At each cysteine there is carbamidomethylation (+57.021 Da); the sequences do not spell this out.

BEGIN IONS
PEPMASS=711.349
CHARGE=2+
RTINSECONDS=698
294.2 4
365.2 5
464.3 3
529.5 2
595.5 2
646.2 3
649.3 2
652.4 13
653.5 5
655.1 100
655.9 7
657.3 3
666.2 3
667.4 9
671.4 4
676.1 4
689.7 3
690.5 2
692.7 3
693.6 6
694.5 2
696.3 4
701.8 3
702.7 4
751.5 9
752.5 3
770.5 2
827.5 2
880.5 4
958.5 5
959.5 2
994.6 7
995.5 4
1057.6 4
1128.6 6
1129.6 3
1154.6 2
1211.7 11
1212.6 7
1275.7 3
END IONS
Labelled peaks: 294.2 is y2+ +FK, 365.2 is y3+ +A, 464.3 is y4+ +V, 595.5 is y5+ +M, 652.4 is y6+ +G, 751.5 is y7+ +V, 880.5 is y8+ +E, 994.6 is y9+ +N, 1154.6 is y10+ +C, 1211.7 is y11+ +G, 655.1 is y12++ +P, 671.4 is b6+, 770.5 is b7+ +V, 827.5 is b8+ +G, 958.5 is b9+ +M, 1057.6 is b10+ +V, 1128.6 is b11+ +A, 1275.7 is b12+ +F, 959.5 is b9+ isotope, 995.5 is y9+ isotope, 1129.6 is b11+ isotope, 1212.6 is y11+ isotope
Shortlist: {"LPGCNEVGMVAFK": 0.99}
Formula: C62H100N16O18S2; Calculated monoisotopic mass: 1420.6843 Da; Bonds covered: 12 of 12; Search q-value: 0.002; Source protein: Acetyl-CoA carboxylase 2 (Acacb, E9Q4Z2); Protein positions: 1752-1764; Organism: Mus musculus; Observed mass: 1420.683 Da; Residues the ladder does not order: none

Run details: This one is from Mus musculus. Conditions of this sample: strain: Neuro2a; material: cells; treatment: biotin; extract: streptavidin pull-down, SDS-PAGE gel slice, in-gel trypsin digest; method: nanoLC C18, LTQ-Orbitrap Velos Pro, data-dependent CID. Proteolysis: trypsin. Fragment tolerance: 0.5 m/z.